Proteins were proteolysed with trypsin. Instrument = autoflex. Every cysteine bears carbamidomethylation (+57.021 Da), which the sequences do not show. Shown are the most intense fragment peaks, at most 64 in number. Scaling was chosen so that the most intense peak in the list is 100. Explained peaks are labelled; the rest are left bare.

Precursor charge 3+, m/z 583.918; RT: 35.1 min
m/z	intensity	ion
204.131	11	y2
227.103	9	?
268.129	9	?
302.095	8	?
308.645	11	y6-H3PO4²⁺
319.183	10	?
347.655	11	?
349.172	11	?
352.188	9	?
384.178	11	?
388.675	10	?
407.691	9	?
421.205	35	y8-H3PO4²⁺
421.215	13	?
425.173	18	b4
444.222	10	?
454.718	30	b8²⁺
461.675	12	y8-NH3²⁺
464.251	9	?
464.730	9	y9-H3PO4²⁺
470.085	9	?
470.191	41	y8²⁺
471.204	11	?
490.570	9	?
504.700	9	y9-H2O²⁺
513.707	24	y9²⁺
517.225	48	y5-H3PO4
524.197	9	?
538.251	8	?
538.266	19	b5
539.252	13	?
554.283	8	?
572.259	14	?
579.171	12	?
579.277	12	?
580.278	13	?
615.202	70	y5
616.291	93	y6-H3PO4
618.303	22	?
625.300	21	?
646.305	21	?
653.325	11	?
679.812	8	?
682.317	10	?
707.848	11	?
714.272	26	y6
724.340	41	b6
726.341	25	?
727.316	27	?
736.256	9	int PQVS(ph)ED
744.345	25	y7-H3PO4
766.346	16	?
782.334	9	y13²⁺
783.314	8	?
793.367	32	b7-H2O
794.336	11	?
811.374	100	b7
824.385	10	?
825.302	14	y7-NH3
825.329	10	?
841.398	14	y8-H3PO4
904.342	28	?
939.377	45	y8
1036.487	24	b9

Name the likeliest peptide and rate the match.
#1 GETHLWSPQVS(ph)EDGK, 99%

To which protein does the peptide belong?
PDZ and LIM domain protein 3 (PDLIM3, Q53GG5), residues 83 to 97.

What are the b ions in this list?
b4, b5, b6, b7, b8 and b9.

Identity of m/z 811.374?
m/z 811.374, ion b7, the first 7 residues (GETHLWS), charge 1+.